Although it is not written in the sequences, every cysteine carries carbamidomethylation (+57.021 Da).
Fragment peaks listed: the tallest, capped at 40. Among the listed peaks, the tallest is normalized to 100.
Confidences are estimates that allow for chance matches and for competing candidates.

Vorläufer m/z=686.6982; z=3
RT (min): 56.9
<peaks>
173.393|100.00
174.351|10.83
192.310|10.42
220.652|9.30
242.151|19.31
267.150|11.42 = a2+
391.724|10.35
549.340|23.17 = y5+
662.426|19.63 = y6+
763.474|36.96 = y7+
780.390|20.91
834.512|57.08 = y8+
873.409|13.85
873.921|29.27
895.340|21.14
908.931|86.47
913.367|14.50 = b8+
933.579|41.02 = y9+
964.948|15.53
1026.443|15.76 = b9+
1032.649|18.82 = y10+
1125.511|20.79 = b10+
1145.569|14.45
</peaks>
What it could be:
* FFETDEGSIVVATLFALAK (90%)
Formula: C97H148N20O29
Calculated mass: 2057.0721 Da
Precursor mass error: +0.3 ppm
Intensity explained: 42%
Bond coverage: 7 of 18
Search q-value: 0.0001
Taxon: Ferrimicrobium acidiphilum
Neutral mass: 2057.073 Da

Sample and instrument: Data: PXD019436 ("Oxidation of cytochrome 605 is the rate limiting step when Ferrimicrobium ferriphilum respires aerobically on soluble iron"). The sample was prepared from Ferrimicrobium acidiphilum DSM 19497. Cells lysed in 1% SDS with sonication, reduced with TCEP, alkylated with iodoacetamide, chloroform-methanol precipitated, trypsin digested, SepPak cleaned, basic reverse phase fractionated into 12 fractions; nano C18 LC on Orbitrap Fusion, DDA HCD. Recorded for this sample: run type: fraction series; strain: DSM 19497; material: cells; fraction: basic reverse phase fraction 06. Proteolysis: trypsin. Acquired on Orbitrap Fusion with HCD.